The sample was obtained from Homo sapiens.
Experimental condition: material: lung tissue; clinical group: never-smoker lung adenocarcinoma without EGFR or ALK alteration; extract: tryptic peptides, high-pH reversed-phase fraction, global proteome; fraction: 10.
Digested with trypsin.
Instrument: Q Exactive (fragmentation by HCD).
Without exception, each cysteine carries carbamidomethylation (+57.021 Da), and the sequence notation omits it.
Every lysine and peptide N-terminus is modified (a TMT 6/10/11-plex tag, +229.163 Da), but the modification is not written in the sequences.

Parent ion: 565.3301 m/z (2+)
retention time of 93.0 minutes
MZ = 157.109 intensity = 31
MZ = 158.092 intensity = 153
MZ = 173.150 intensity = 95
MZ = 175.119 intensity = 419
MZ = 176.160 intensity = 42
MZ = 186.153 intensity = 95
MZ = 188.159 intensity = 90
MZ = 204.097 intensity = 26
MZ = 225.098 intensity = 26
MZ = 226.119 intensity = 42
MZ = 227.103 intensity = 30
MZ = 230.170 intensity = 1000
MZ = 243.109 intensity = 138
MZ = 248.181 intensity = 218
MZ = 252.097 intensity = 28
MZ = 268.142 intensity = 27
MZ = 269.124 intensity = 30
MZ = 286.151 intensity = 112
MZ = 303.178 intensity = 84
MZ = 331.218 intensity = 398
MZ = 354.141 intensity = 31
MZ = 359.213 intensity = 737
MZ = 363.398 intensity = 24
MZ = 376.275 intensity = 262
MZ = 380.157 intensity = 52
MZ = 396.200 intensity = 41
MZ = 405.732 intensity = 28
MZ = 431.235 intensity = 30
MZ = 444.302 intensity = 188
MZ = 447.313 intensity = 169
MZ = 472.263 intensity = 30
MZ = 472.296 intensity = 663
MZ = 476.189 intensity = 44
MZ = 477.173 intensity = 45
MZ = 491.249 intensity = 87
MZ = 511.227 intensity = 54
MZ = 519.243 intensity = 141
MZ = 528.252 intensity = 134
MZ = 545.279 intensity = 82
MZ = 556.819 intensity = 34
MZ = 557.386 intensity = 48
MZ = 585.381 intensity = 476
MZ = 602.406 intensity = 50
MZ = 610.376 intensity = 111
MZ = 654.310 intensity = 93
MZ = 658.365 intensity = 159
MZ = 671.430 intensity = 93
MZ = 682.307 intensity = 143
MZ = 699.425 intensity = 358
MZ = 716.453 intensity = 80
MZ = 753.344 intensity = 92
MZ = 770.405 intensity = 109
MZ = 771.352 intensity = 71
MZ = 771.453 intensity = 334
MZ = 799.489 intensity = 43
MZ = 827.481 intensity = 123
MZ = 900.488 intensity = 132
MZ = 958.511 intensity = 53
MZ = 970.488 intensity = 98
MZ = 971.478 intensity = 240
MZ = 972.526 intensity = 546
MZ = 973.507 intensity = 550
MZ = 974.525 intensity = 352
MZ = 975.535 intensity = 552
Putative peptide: EIINQQR [very high]
Intensity explained: 54%; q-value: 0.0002; Source protein: Nuclear pore complex protein Nup214 (NUP214, P35658); Location: 866-872; Protein's organism: Homo sapiens
Peak assignments:
230.170: whole tag
359.213: b1+
472.296: b2+
585.381: b3+
175.119: y1+
331.218: a1+
699.425: b4+
771.453: y6+
444.302: a2+
658.365: y5+
158.092: y1-NH3+
243.109: internal-NQ
528.252: y4-NH3+
827.481: b5+
286.151: y2-NH3+
671.430: a4+
303.178: y2+
545.279: y4+
557.386: a3+
799.489: a5+
556.819: precursor-NH3++
157.109: y1-H2O+
431.235: y3+